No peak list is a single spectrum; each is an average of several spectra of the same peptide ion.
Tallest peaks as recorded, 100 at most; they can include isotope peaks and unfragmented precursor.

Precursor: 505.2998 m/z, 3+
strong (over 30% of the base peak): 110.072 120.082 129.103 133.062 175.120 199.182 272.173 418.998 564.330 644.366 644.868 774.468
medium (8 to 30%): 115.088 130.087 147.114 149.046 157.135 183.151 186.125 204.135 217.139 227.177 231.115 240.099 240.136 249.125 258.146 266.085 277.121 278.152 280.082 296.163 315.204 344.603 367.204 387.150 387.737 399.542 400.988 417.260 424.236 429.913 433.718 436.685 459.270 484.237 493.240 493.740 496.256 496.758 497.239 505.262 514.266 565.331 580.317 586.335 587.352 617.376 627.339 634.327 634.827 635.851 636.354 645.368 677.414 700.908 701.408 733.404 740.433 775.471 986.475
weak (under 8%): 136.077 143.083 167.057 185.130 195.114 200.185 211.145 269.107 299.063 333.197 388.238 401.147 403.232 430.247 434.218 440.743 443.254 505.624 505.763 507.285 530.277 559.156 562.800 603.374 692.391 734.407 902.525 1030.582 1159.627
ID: LIKEQQPLFNKR
Match confidence: secure
Other possibilities: none close
Intensity explained: 42%
Backbone bonds with an ion: 10 of 11
Protein's organism: Escherichia coli
Order not fixed by the main ion series: N10-K11
Fragment annotation:
- 175.120: y1+
- 417.260: y3+
- 564.330: y4+
- 677.414: y5+
- 774.468: y6+
- 387.737: y6++
- 902.525: y7+
- 1030.582: y8+
- 1159.627: y9+
- 580.317: y9++
- 644.366: y10++
- 429.913: y10+++
- 700.908: y11++
- 227.177: b2+
- 740.433: b6+
- 443.254: y7-NH3++
- 507.285: y8-NH3++
- 635.851: y10-NH3++
- 692.391: y11-NH3++
- 199.182: a2+
- 514.266: internal KEQQ
- 120.082: imm F
- 200.185: a2+ isotope
- 388.238: y6++ isotope
- 430.247: y10+++ isotope
- 565.331: y4+ isotope
- 636.354: y10-NH3++ isotope
- 644.868: y10++ isotope
- 645.368: y10++ 2nd isotope
- 701.408: y11++ isotope
- 775.471: y6+ isotope

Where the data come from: The sample material stems from Escherichia coli. Note that fragmentation was by HCD.